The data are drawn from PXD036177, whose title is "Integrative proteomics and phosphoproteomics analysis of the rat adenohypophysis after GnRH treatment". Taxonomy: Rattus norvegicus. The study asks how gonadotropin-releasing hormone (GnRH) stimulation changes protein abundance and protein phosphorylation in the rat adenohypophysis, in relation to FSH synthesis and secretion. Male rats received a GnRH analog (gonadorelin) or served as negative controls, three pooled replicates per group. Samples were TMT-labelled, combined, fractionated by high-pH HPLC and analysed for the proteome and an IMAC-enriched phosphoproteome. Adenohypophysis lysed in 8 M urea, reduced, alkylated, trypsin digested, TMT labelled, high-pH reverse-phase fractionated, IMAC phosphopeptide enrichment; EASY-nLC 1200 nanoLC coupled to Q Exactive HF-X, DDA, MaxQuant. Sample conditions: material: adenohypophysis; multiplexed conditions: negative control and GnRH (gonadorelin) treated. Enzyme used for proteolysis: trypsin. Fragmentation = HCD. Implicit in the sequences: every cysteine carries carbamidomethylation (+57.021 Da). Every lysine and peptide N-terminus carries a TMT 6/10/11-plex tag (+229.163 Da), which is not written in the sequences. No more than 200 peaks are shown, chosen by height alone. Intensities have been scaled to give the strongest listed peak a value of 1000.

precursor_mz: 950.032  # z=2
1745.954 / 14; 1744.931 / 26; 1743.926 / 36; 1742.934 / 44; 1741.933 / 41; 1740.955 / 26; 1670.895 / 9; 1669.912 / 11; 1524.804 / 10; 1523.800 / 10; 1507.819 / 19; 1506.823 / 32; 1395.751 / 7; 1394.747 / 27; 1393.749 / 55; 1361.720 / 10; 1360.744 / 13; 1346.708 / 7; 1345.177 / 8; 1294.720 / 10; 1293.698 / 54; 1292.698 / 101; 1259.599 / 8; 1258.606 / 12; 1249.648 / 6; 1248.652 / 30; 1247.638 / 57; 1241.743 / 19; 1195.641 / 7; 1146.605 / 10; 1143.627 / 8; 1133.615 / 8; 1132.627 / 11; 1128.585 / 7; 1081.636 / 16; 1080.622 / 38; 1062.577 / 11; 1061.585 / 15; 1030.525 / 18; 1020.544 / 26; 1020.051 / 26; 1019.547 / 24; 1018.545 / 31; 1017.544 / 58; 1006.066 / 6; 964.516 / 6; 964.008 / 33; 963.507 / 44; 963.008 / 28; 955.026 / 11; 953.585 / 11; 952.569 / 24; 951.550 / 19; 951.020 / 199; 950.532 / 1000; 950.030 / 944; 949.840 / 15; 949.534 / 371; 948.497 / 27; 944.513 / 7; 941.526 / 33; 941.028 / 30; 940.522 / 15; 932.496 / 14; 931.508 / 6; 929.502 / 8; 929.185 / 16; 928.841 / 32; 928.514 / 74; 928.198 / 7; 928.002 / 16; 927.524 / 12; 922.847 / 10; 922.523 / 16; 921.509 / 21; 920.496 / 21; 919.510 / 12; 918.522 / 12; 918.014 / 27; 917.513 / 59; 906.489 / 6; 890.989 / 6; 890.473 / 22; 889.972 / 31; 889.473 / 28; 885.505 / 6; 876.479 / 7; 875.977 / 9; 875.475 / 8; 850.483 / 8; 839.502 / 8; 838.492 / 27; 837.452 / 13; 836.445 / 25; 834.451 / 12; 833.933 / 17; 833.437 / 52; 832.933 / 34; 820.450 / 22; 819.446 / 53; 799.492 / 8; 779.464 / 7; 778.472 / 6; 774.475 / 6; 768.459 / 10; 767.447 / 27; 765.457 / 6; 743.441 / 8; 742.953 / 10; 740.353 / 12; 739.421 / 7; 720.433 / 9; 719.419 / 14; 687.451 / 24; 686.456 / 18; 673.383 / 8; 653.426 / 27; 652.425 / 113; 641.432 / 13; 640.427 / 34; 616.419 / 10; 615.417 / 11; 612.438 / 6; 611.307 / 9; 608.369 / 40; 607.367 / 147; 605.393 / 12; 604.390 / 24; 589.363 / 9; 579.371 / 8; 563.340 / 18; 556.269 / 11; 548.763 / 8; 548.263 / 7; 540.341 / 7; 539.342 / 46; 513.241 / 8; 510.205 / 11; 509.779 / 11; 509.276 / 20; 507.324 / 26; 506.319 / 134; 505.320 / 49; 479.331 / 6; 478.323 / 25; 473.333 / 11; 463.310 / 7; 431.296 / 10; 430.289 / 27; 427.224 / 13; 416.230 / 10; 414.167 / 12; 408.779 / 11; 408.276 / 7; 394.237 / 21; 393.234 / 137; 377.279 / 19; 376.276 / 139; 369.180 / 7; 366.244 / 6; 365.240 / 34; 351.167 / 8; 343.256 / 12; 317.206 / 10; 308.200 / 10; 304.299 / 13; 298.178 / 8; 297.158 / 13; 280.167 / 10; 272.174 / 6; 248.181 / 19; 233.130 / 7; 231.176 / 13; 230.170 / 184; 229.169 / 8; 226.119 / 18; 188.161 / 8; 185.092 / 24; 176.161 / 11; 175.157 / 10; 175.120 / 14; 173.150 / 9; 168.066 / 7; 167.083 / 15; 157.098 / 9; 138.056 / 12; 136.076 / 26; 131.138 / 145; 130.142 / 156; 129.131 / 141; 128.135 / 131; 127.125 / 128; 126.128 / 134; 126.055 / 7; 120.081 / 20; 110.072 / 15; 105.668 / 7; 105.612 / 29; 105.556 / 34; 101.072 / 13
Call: YITPDQ(deam)LADLYK
Conf.: 90%
Competing matches: none
Molecular formula: C83[13C]8H141N15[15N]2O26 | Share of listed intensity explained: 61% | Backbone bonds with an ion: 10 of 11 | Measured neutral mass: 1898.049 Da | Residues whose order the peaks leave open: Q6-L7
Labelled peaks: reporter ion at 126.128, reporter ion at 127.125, reporter ion at 128.135, reporter ion at 129.131, reporter ion at 130.142, reporter ion at 131.138, immonium Y at 136.076, tag ion at 230.170, tag ion+i at 231.176, a1 at 365.240, a1+i at 366.244, y1 at 376.276, y1+i at 377.279, b1 at 393.234, b1+i at 394.237, ITPD internal at 427.224, a2 at 478.323, a2+i at 479.331, b2 at 506.319, b2+i at 507.324, y2 at 539.342, y2+i at 540.341, a3 at 579.371, b3-H2O at 589.363, b3 at 607.367, b3+i at 608.369, y3 at 652.425, y3+i at 653.426, y4 at 767.447, b5 at 819.446, b5+i at 820.450, y5 at 838.492, y5+i at 839.502, parent-H2O²⁺ at 941.028, parent-H2O²⁺+i at 941.526, parent²⁺ at 950.030, parent²⁺+i at 950.532, b7 at 1061.585, y7 at 1080.622, b8 at 1132.627, y8 at 1195.641, b9 at 1247.638, y9 at 1292.698, y9+i at 1293.698, b10 at 1360.744, y10 at 1393.749, y10+i at 1394.747, y10+2i at 1395.751, y11 at 1506.823, y11+i at 1507.819, b11 at 1523.800, b11+i at 1524.804